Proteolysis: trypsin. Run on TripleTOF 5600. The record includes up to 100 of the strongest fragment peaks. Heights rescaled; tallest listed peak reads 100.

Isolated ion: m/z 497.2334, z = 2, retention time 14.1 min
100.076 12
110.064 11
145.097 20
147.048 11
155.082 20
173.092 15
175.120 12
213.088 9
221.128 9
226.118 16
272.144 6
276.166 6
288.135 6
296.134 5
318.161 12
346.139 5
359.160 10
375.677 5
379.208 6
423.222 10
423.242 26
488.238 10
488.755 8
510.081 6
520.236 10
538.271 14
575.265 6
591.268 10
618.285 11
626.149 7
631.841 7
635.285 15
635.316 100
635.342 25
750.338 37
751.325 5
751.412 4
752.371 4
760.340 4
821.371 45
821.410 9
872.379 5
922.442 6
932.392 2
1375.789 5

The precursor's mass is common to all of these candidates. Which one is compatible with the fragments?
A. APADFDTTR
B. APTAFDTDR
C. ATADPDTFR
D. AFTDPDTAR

Pick C, ATADPDTFR. Matches (b and y ions) = 3 for A, 3 for B, 11 for C and 2 for D.

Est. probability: 99%
What each peak is: y5+ at 635.316; y7+ at 821.371; y6+ at 750.338; y3+ at 423.242; b2-H2O+ at 155.082; a2+ at 145.097; b3-H2O+ at 226.118; b2+ at 173.092; y4+ at 538.271; y1+ at 175.120; y5++ at 318.161; y5-NH3+ at 618.285; b4+ at 359.160; prec-H2O++ at 488.238; y4-H2O+ at 520.236; internal DP at 213.088; y8+ at 922.442; y6++ at 375.677